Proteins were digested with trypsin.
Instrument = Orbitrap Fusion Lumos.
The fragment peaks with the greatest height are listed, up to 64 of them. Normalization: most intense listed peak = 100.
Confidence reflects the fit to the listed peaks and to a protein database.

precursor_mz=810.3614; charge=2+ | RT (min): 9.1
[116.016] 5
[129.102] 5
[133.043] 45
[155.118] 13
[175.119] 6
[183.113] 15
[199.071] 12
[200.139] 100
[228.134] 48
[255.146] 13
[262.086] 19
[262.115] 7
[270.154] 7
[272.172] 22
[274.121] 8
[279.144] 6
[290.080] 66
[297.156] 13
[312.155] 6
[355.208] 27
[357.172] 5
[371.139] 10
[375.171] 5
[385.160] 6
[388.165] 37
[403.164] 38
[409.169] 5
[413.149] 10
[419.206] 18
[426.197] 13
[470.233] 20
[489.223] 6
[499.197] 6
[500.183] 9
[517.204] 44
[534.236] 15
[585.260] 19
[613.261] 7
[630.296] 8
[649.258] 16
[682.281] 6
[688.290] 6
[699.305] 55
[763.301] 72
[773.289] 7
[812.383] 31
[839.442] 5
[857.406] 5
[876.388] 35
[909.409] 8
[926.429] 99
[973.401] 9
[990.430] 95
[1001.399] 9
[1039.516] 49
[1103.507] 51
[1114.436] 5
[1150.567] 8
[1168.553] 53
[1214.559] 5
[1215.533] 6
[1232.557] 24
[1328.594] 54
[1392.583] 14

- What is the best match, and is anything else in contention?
  NLC(cam)EININDDM(ox)PR
Confidence: almost certain

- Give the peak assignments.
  [(133.043, "imm(C(cam))"), (175.119, "y1"), (200.139, "a2"), (228.134, "b2"), (255.146, "y2-NH3"), (262.086, "internal-C(cam)E-CO"), (272.172, "y2"), (274.121, "internal-LC(cam)"), (290.080, "internal-C(cam)E"), (355.208, "y3-CH4SO"), (371.139, "b3-NH3"), (388.165, "b3"), (403.164, "internal-LC(cam)E"), (419.206, "y3"), (470.233, "y4-CH4SO"), (499.197, "b4-H2O"), (500.183, "b4-NH3"), (517.204, "b4"), (534.236, "y4"), (585.260, "y5-CH4SO"), (613.261, "b5-NH3"), (630.296, "b5"), (649.258, "y5"), (688.290, "y11-NH3 2+"), (699.305, "y6-CH4SO"), (763.301, "y6"), (812.383, "y7-CH4SO"), (857.406, "b7"), (876.388, "y7"), (926.429, "y8-CH4SO"), (973.401, "y8-NH3"), (990.430, "y8"), (1039.516, "y9-CH4SO"), (1103.507, "y9"), (1168.553, "y10-CH4SO"), (1214.559, "y10-H2O"), (1215.533, "y10-NH3"), (1232.557, "y10"), (1328.594, "y11-CH4SO"), (1392.583, "y11")]

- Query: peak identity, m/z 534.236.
  Peak at m/z 534.236, assigned y4: the last 4 residues (DMPR), charge 1+.

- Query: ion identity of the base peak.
  At m/z 200.139 the ion is a2, which denotes the first 2 residues (NL), charge 1+, minus CO.

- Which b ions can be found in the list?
  b2, b3, b4, b5 and b7.

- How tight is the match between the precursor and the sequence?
  The calculated value is m/z 810.3612, and the resulting error is +0.2 ppm.